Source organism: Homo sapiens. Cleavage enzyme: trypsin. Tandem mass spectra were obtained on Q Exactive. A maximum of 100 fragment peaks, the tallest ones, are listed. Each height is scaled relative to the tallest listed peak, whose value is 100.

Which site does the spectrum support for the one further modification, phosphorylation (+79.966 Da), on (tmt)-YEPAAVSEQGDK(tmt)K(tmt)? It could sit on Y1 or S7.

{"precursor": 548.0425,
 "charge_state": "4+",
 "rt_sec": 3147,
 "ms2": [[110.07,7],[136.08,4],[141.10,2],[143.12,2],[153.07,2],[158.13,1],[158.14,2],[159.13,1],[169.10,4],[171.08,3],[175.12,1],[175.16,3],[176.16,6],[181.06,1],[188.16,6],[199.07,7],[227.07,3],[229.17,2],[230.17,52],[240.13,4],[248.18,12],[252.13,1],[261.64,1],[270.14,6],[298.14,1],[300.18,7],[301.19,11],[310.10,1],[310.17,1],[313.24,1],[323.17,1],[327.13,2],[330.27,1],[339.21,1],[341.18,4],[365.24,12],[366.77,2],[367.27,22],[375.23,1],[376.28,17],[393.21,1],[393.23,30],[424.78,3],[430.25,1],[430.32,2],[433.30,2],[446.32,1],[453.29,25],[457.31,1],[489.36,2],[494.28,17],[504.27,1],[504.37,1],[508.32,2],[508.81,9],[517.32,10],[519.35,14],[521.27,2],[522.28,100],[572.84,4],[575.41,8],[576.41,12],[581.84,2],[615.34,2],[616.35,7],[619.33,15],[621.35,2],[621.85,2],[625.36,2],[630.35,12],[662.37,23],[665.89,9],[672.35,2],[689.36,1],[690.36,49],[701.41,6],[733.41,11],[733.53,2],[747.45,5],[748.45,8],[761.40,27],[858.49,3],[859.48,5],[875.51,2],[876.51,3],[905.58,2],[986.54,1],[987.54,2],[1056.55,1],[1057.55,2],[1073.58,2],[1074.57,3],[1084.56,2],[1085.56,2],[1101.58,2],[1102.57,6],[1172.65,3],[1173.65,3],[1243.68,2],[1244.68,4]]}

The modified residue is S7: (tmt)-YEPAAVS(ph)EQGDK(tmt)K(tmt). Localization to S7 is in line with b1 at 393.23, b2 at 522.28 and b4 at 690.36; localization to Y1 is not.

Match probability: 0.99
Marked peaks: 376.28 -> y1, 733.53 -> y2, 367.27 -> y2(2+), 424.78 -> y3(2+), 905.58 -> y4, 453.29 -> y4(2+), 517.32 -> y5(2+), 581.84 -> y6(2+), 393.23 -> b1, 522.28 -> b2, 619.33 -> b3, 690.36 -> b4, 761.40 -> b5, 508.32 -> y5-H2O(2+), 508.81 -> y5-NH3(2+), 572.84 -> y6-H2O(2+), 616.35 -> y7-H3PO4(2+), 665.89 -> y8-H3PO4(2+), 701.41 -> y9-H3PO4(2+), 504.27 -> b2-H2O, 672.35 -> b4-H2O, 365.24 -> a1, 494.28 -> a2, 662.37 -> a4, 733.41 -> a5, 141.10 -> internal PA-CO, 169.10 -> internal PA, 240.13 -> internal PAA, 298.14 -> internal EPA, 136.08 -> immonium Y, 230.17 -> intact tag